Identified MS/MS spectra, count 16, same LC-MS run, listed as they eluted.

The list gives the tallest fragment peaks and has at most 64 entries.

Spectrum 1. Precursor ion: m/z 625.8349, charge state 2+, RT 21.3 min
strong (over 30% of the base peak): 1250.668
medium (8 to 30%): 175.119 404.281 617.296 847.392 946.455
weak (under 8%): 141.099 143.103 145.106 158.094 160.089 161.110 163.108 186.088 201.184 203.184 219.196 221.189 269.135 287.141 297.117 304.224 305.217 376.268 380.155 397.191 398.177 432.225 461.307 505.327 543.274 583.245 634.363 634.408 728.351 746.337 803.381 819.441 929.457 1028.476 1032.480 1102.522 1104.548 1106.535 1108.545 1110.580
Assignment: [iTRAQ8plex]-VTEGQQER - 99%
Annotated peaks: 175.119 = y1, 432.225 = y3, 617.296 = y5, 746.337 = y6, 847.392 = y7, 404.281 = b1, 505.327 = b2, 634.363 = b3, 819.441 = b5, 158.094 = y1-NH3

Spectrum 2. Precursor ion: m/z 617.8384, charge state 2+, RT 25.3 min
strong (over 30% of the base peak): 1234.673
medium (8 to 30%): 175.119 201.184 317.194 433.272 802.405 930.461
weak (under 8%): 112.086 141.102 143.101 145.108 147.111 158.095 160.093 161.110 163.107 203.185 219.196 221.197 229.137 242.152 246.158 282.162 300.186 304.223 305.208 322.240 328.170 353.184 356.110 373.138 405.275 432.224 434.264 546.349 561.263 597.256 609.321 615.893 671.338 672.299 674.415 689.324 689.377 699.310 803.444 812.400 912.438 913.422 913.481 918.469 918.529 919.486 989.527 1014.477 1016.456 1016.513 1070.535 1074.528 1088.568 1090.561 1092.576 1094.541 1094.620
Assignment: [iTRAQ8plex]-QLQEDAAR - 99%
Annotated peaks: 175.119 = y1, 246.158 = y2, 317.194 = y3, 432.224 = y4, 561.263 = y5, 689.324 = y6, 802.405 = y7, 433.272 = b1, 546.349 = b2, 674.415 = b3, 989.527 = b6, 158.095 = y1-NH3, 672.299 = y6-NH3, 405.275 = a1, 609.321 = precursor-NH3²⁺, 1234.673 = precursor, 373.138 = int. QED, 112.086 = Imm-R-NH3

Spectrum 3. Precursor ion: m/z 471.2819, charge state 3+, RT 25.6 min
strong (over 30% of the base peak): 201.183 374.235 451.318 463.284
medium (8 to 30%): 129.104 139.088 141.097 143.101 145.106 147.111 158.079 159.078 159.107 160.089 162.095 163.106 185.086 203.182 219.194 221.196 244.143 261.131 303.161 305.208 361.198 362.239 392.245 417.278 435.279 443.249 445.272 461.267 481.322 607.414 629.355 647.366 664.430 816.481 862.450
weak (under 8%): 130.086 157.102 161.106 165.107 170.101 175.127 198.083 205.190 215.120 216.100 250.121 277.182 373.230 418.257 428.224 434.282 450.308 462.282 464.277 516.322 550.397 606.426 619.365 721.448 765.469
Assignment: [iTRAQ8plex]-SAPSTGGVK[iTRAQ8plex] - 99%
Annotated peaks: 451.318 = y1, 550.397 = y2, 607.414 = y3, 664.430 = y4, 765.469 = y5, 392.245 = b1, 463.284 = b2, 647.366 = b4, 862.450 = b7, 374.235 = y5-H2O²⁺, 445.272 = b2-H2O, 629.355 = b4-H2O, 435.279 = a2, 159.078 = int. TG, 216.100 = int. TGG

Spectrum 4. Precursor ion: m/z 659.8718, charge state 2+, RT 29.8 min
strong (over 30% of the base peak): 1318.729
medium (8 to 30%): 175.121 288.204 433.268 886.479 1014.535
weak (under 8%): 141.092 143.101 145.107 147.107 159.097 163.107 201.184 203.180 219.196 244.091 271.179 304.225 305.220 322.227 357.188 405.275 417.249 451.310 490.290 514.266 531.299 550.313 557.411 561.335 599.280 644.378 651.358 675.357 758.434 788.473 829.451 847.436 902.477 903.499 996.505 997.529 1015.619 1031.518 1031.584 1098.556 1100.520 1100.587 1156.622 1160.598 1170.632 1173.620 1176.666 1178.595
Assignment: [iTRAQ8plex]-QGANINEIR - 99%
Annotated peaks: 175.121 = y1, 288.204 = y2, 417.249 = y3, 531.299 = y4, 644.378 = y5, 758.434 = y6, 829.451 = y7, 886.479 = y8, 433.268 = b1, 490.290 = b2, 561.335 = b3, 788.473 = b5, 271.179 = y2-NH3, 514.266 = y4-NH3, 1014.535 = b7-NH3, 405.275 = a1, 651.358 = precursor-NH3²⁺

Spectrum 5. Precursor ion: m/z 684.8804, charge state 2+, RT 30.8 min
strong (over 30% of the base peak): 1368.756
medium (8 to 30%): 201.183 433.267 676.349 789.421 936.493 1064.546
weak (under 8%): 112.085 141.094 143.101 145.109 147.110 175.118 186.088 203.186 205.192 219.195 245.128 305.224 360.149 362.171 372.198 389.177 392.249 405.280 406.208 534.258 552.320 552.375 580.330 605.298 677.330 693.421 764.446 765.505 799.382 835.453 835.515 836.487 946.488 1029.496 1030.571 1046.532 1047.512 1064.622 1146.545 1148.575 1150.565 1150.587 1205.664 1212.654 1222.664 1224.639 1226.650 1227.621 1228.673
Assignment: [iTRAQ8plex]-QFIAAQGSSR - 99%
Annotated peaks: 175.118 = y1, 406.208 = y4, 534.258 = y5, 605.298 = y6, 676.349 = y7, 789.421 = y8, 936.493 = y9, 433.267 = b1, 580.330 = b2, 693.421 = b3, 764.446 = b4, 835.515 = b5, 245.128 = y2-NH3, 389.177 = y4-NH3, 405.280 = a1, 1368.756 = precursor, 360.149 = int. QGSS

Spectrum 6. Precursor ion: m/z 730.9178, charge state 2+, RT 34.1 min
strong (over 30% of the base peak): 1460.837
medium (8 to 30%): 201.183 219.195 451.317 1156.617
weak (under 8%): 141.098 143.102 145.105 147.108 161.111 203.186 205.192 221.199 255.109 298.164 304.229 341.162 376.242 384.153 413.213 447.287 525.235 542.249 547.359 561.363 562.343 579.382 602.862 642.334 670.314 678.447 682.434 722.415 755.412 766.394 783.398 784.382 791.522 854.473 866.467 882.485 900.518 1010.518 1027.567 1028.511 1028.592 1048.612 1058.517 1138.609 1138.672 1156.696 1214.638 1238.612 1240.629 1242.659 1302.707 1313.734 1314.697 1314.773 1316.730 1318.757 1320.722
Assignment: [Acetyl]-VDREQLVQK[iTRAQ8plex] - 99%
Annotated peaks: 451.317 = y1, 579.382 = y2, 678.447 = y3, 791.522 = y4, 1048.612 = y6, 602.862 = y7²⁺, 413.213 = b3, 542.249 = b4, 670.314 = b5, 783.398 = b6, 882.485 = b7, 1010.518 = b8, 561.363 = y2-H2O, 562.343 = y2-NH3, 1302.707 = y8-NH3, 525.235 = b4-NH3, 854.473 = a7, 722.415 = precursor-NH3²⁺, 1460.837 = precursor

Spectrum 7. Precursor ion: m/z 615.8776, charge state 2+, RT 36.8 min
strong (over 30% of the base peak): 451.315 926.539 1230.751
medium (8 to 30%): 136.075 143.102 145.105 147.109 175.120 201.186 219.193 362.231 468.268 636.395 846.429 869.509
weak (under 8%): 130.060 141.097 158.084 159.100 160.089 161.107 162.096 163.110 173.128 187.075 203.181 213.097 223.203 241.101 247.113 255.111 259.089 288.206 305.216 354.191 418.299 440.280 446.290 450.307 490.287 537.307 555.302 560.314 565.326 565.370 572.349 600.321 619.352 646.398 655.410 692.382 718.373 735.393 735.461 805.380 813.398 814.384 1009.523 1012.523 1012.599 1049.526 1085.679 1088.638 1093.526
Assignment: [iTRAQ8plex]-GPLVNASLR - 95%
Annotated peaks: 175.120 = y1, 288.206 = y2, 560.314 = y5, 869.509 = y8, 362.231 = b1, 926.539 = b7-NH3, 1230.751 = precursor

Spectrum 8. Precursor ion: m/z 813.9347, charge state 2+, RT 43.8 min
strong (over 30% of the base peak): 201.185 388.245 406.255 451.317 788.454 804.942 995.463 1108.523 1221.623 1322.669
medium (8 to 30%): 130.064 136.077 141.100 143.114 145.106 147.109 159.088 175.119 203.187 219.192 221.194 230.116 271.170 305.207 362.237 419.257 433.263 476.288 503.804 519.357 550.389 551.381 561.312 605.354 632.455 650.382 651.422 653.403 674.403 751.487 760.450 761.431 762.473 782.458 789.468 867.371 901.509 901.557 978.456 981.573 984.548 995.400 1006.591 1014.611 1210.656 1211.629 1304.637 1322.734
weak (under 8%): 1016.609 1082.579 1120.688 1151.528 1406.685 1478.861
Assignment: [iTRAQ8plex]-TLIQNC[Methylthio]GASTIR - 90%
Annotated peaks: 175.119 = y1, 476.288 = y4, 867.371 = y8, 1108.523 = y10, 1221.623 = y11, 406.255 = b1, 804.942 = precursor-H2O²⁺

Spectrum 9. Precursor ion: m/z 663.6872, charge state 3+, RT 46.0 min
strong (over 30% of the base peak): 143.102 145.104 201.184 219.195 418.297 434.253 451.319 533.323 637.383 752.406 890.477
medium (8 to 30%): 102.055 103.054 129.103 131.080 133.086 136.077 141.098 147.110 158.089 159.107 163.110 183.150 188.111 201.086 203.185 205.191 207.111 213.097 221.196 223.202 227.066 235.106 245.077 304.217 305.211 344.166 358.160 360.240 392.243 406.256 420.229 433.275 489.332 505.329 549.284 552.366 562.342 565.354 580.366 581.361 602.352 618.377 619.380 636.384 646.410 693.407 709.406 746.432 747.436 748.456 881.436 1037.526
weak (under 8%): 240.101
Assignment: [iTRAQ8plex]-EVLEDFAEDGEK[iTRAQ8plex] - 90%
Annotated peaks: 451.319 = y1, 580.366 = y2, 637.383 = y3, 752.406 = y4, 881.436 = y5, 434.253 = b1, 533.323 = b2, 646.410 = b3, 890.477 = b5, 1037.526 = b6, 562.342 = y2-H2O, 619.380 = y3-H2O, 406.256 = a1, 505.329 = a2, 358.160 = int. LED, 102.055 = Imm-E, 305.211 = intact tag

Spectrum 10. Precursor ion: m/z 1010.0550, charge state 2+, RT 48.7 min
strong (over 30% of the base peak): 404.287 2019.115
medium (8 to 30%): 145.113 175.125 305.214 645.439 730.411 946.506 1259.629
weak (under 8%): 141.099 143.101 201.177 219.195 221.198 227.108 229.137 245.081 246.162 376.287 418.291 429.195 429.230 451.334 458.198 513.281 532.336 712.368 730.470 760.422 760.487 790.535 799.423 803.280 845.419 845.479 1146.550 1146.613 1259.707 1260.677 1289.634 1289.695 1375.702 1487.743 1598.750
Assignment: [iTRAQ8plex]-VQLDLAETDLSQGVAR - 90%
Annotated peaks: 730.411 = y7, 946.506 = y9, 1487.743 = y14, 404.287 = b1, 532.336 = b2, 1289.695 = b9, 513.281 = y5-NH3, 799.423 = y15-H2O²⁺, 376.287 = a1, 429.195 = int. DLAE, 305.214 = intact tag

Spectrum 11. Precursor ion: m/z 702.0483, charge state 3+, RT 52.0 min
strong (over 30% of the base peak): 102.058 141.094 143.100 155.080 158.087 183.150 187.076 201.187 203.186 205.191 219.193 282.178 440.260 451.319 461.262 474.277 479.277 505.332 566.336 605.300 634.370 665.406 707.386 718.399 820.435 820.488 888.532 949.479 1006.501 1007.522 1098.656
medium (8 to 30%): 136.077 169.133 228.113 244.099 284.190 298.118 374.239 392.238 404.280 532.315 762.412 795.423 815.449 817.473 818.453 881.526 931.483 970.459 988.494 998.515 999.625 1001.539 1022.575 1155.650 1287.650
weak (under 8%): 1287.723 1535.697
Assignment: [iTRAQ8plex]-SLEEGEGPIAVIMTPTR - 99%
Annotated peaks: 605.300 = y5, 718.399 = y6, 817.473 = y7, 1155.650 = y11, 392.238 = b1, 505.332 = b2, 634.370 = b3, 820.435 = b5, 949.479 = b6, 1006.501 = b7, 1287.650 = b10, 931.483 = b6-H2O, 988.494 = b7-H2O

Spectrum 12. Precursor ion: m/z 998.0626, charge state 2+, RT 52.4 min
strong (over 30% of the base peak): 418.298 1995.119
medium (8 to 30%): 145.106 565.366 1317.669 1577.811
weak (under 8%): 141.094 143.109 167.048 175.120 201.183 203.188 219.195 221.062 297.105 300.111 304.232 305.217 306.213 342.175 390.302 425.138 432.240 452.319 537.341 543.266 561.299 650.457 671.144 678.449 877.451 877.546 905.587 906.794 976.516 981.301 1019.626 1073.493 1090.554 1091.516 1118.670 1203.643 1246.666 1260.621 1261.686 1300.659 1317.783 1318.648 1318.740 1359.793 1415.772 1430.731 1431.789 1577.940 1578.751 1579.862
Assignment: [iTRAQ8plex]-LFIGGLNVQTSESGLR - 99%
Annotated peaks: 175.120 = y1, 561.299 = y5, 877.451 = y8, 976.516 = y9, 1090.554 = y10, 1203.643 = y11, 1317.669 = y13, 1430.731 = y14, 1577.811 = y15, 418.298 = b1, 565.366 = b2, 678.449 = b3, 905.587 = b6, 1019.626 = b7, 1118.670 = b8, 1300.659 = y13-NH3, 390.302 = a1, 650.457 = a3, 1995.119 = precursor

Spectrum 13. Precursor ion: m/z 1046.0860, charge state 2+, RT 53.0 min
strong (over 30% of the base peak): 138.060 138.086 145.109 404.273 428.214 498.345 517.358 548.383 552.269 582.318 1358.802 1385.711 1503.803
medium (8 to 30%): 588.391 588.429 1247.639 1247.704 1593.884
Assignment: [iTRAQ8plex]-VLAQQGEYSEAIPILR - 90%
Annotated peaks: 498.345 = y4, 1247.639 = y11, 1503.803 = y13, 404.273 = b1, 517.358 = b2, 588.391 = b3

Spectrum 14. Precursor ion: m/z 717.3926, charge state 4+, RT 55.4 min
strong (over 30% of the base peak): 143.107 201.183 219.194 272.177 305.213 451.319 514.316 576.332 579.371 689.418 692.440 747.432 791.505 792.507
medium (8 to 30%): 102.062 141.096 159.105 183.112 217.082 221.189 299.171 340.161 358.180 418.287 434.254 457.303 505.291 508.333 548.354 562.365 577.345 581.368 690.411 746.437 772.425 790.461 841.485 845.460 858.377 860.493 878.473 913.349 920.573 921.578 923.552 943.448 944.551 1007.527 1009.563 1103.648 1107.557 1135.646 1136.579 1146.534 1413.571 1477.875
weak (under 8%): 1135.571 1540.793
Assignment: [iTRAQ8plex]-EAALTSEEVGADLEQVEVLQK[iTRAQ8plex] - 90%
Annotated peaks: 451.319 = y1, 579.371 = y2, 920.573 = y5, 434.254 = b1, 505.291 = b2, 576.332 = b3, 689.418 = b4, 790.461 = b5, 1135.571 = b8, 305.213 = intact tag

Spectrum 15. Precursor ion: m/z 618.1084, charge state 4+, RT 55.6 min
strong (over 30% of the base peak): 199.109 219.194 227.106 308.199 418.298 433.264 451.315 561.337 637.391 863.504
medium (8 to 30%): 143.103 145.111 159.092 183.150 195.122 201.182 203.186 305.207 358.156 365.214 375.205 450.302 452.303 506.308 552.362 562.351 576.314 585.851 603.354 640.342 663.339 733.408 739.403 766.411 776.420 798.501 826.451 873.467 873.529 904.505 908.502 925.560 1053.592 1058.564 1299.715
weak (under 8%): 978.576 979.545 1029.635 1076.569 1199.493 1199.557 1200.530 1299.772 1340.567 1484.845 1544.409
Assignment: [iTRAQ8plex]-QQPPAVQFVPPLPEWK[iTRAQ8plex] - 90%
Annotated peaks: 451.315 = y1, 637.391 = y2, 863.504 = y4, 585.851 = y7²⁺, 433.264 = b1, 561.337 = b2, 826.451 = b5, 1053.592 = b7, 1299.715 = b9, 375.205 = y3-NH3²⁺, 908.502 = b6-NH3, 365.214 = int. PPAV, 640.342 = int. PPAVQF, 159.092 = Imm-W

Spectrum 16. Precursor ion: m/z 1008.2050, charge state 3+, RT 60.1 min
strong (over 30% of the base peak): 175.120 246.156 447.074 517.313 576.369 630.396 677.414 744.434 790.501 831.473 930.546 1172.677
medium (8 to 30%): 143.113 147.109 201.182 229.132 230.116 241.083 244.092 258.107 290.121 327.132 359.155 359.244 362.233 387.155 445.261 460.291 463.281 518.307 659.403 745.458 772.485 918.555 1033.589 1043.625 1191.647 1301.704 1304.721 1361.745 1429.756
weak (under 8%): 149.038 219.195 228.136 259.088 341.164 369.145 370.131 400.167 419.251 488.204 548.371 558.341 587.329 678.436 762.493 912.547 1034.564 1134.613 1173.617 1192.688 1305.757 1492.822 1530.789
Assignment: [iTRAQ8plex]-GTITIQDTGIGMTQEELVSNLGTIAR - 99%
Annotated peaks: 175.120 = y1, 246.156 = y2, 359.244 = y3, 460.291 = y4, 517.313 = y5, 630.396 = y6, 744.434 = y7, 831.473 = y8, 930.546 = y9, 1043.625 = y10, 1172.677 = y11, 1301.704 = y12, 1429.756 = y13, 1530.789 = y14, 1173.617 = y22²⁺, 362.233 = b1, 463.281 = b2, 576.369 = b3, 677.414 = b4, 790.501 = b5, 918.555 = b6, 1033.589 = b7, 1134.613 = b8, 1191.647 = b9, 1304.721 = b10, 1361.745 = b11, 1492.822 = b12, 229.132 = y2-NH3, 659.403 = b4-H2O, 772.485 = b5-H2O, 548.371 = a3, 228.136 = int. NL, 230.116 = int. TQ, 244.092 = int. QD, 258.107 = int. QE, 359.155 = int. TQE, 387.155 = int. QEE, 488.204 = int. TQEE

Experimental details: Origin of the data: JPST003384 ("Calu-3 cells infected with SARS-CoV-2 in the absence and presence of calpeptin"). The material is from Homo sapiens. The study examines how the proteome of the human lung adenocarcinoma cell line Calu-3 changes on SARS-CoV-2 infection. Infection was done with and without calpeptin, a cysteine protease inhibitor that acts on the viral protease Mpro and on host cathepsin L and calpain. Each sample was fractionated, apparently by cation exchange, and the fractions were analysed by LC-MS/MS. Recorded for this sample: strain: Calu-3; material: cells. The peptides come from proteins digested with trypsin. The mass spectrometer used for acquisition was TripleTOF 5600.